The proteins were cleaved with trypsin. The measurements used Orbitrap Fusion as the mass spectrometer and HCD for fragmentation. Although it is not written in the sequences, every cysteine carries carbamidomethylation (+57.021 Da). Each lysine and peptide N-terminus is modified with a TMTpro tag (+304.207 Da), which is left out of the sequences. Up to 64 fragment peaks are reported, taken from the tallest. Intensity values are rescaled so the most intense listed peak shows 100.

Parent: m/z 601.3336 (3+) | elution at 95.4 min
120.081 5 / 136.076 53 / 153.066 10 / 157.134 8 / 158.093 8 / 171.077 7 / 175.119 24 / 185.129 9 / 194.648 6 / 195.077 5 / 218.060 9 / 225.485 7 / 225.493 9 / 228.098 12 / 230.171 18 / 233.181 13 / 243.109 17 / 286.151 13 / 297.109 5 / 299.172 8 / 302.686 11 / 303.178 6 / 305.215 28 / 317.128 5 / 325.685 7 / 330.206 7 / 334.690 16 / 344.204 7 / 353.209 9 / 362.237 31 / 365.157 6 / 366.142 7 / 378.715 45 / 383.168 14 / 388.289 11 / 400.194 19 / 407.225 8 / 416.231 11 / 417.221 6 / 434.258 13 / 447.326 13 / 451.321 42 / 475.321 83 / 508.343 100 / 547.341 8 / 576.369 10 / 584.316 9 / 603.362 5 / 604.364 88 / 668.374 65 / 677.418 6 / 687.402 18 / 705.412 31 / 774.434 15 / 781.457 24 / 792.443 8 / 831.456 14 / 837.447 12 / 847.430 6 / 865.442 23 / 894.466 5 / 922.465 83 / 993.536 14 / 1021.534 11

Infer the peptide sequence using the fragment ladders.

Precursor at m/z 601.3336 and 3+, hence neutral mass 1800.979 Da.

y-ion series, C-terminus onward, starting at 19.018 (water plus a proton):
y1 451.321: +432.303 = K(+304.21)
y2 508.343: +57.022 = G
y3 668.374: +160.031 = C(+57.02)
y4 781.457: +113.083 = L/I
The gap from the last y ion to the whole peptide (MH+) is 1020.53, which corresponds to an unresolved gap

The b ladder begins at 1.007 (a proton) and is read from the N-terminus:
b1 362.237: +361.230 = G with the terminal +304.21
b2 475.321: +113.084 = L/I
b3 604.364: +129.043 = E
b4 705.412: +101.048 = T
b5 865.442: +160.030 = C(+57.02)
b6 922.465: +57.023 = G
b7 1021.534: +99.069 = V

This spectrum was matched to GIETCGVLCGK, which has a computed mass of 1800.972 Da. The masses do not tell L from I, so that choice is not read from the ladders.

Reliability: very high, 99%
Fragment assignments:
508.343: y2
604.364: b3
475.321: b2
922.465: b6
668.374: y3
451.321: y1
362.237: b1
705.412: b4
305.215: cleaved tag
781.457: y4
865.442: b5
687.402: b4-18
334.690: y3^2
993.536: a7
447.326: a2
837.447: a5
1021.534: b7
576.369: a3
218.060: internal CG
677.418: a4
847.430: b5-18
894.466: a6
317.128: internal CGV